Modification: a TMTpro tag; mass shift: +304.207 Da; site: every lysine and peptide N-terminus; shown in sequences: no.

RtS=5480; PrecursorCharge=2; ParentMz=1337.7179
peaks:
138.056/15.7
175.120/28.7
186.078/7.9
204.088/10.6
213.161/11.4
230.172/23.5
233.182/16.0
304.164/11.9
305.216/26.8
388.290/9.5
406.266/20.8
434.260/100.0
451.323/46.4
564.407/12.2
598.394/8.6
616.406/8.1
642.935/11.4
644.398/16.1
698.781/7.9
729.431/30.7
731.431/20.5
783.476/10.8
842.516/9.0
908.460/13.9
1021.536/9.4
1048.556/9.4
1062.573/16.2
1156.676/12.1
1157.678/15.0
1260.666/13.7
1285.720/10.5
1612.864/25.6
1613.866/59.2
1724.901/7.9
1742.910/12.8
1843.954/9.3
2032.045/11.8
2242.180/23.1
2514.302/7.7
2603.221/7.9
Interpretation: EPLSTTEPTEEGSGILPLGSVTR
Match confidence: probable, 90%
PTMs: only the fixed ones
Formula: C109[13C]7H193N27[15N]2O42
Monoisotopic mass: 2673.4033 Da
Mass error: +6.7 ppm
Backbone bonds with an ion: 10 of 22
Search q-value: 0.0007
From protein: Myosin phosphatase Rho-interacting protein (Mprip, Q5SWZ5)
Neutral mass: 2673.421 Da
Labelled peaks:
m/z 175.12: y1
m/z 305.22: tag ion
m/z 406.27: a1
m/z 434.26: b1
m/z 616.41: a3
m/z 644.40: b3
m/z 729.43: y7
m/z 731.43: b4
m/z 842.52: y8
m/z 1062.57: b7
m/z 1156.68: y12
m/z 1157.68: y12 13C
m/z 1260.67: b9
m/z 1285.72: y13
m/z 1612.86: y16

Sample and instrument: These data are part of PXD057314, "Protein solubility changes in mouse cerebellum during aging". Sampled organism(s): Mus musculus. The sample: run type: fraction series; material: cerebellum; fraction: 54. The protease here was trypsin. The fragmentation method was HCD, and the measurements were made on Orbitrap Exploris 480.